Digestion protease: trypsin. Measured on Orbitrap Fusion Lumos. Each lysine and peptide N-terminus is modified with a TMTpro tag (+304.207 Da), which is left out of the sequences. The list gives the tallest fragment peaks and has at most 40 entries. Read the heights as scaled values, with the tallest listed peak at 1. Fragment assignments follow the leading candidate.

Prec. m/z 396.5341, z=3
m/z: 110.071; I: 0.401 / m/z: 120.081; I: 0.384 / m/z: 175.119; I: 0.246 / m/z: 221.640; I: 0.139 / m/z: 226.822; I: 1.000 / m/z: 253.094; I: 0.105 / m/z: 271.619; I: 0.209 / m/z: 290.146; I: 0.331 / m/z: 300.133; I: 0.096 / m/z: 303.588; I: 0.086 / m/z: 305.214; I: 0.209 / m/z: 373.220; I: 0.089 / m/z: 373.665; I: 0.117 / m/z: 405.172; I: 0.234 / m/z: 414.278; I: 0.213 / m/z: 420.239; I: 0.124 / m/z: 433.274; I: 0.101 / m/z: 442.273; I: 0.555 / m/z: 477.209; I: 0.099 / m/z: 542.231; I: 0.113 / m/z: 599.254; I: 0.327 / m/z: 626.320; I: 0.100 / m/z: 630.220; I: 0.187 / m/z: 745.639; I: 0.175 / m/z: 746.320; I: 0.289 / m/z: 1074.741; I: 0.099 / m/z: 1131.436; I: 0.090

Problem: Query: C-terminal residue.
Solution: R, arginine.

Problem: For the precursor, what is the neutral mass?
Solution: Mass (neutral) 1186.580 Da, computed as (m/z − 1.00728) × 3.

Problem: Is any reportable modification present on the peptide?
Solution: No, there is none to report.

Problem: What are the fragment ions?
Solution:
m/z 175.119: y1 +R
m/z 290.146: y2 +D
m/z 405.172: y3 +D
m/z 542.231: y4 +H
m/z 271.619: y4 2+
m/z 599.254: y5 +G
m/z 300.133: y5 2+
m/z 746.320: y6 +F
m/z 373.665: y6 2+
m/z 442.273: b1 +H
m/z 221.640: b1 2+
m/z 414.278: a1
m/z 253.094: internal HD
m/z 110.071: imm H
m/z 120.081: imm F
m/z 305.214: intact tag

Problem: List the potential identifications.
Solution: HFGHDDR
Est. probability: 99%
Next best: none

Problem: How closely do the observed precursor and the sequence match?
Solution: We calculate m/z 396.5341, so the error is +0.1 ppm.

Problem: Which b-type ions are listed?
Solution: b1.